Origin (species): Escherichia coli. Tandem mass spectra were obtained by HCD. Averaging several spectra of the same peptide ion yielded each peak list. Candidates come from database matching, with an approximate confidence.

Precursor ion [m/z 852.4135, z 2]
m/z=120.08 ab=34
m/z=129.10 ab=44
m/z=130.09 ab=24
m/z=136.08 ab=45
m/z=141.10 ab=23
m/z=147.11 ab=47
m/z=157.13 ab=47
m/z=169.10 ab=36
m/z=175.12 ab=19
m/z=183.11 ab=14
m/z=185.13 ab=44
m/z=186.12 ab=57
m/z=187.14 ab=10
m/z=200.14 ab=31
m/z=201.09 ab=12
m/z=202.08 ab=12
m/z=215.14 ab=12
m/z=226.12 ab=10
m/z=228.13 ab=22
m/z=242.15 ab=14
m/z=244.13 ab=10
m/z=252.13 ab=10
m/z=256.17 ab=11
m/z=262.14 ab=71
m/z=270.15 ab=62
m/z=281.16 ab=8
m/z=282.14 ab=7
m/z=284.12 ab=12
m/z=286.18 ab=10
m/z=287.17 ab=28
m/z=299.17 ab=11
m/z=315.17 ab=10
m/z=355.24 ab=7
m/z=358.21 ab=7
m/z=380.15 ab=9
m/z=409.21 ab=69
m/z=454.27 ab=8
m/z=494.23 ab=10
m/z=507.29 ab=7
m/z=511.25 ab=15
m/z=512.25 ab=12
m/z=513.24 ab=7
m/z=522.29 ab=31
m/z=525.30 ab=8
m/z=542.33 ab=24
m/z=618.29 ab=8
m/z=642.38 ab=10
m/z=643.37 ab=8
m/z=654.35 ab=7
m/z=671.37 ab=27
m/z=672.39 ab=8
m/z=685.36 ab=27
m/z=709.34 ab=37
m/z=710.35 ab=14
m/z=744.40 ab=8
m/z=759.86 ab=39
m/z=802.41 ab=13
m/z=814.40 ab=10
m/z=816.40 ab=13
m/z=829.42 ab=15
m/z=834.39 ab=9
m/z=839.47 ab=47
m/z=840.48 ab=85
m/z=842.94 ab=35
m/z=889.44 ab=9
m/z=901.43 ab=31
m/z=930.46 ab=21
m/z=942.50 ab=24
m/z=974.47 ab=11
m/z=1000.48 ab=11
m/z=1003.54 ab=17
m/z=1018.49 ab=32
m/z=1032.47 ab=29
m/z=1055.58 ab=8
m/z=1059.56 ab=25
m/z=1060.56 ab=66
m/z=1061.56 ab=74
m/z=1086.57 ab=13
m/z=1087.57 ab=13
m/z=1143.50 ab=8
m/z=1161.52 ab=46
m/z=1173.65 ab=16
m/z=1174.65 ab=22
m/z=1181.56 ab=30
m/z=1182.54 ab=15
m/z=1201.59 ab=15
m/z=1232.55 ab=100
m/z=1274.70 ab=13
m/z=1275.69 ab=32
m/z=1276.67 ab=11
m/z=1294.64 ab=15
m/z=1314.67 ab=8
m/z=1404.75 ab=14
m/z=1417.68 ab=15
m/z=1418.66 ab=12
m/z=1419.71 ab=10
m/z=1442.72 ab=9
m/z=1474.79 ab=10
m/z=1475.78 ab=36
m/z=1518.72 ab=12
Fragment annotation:
m/z 147.11: y1+
m/z 262.14: y2+
m/z 409.21: y3+
m/z 522.29: y4+
m/z 685.36: y5+
m/z 814.40: y6+
m/z 901.43: y7+
m/z 1032.47: y8+
m/z 1161.52: y9+
m/z 1232.55: y10+
m/z 1418.66: y11+
m/z 185.13: b2+
m/z 286.18: b3+
m/z 1182.54: b10+
m/z 129.10: y1-H2O+
m/z 130.09: y1-NH3+
m/z 244.13: y2-H2O+
m/z 1143.50: y9-H2O+
m/z 454.27: b4-H2O+
m/z 525.30: b5-H2O+
m/z 654.35: b6-H2O+
m/z 157.13: a2+
m/z 380.15: SEY internal
m/z 120.08: Imm-F
m/z 136.08: Imm-Y
Peptide matches:
* ALTK[+58.0055]AEMSEYLFDK (confidence 99%)
Elemental formula: C76H118N16O26S
Calculated monoisotopic mass: 1702.8124 Da
Share of listed intensity explained: 35%
Protein's organism: Escherichia coli
Order not shown by the fragments: A1-L2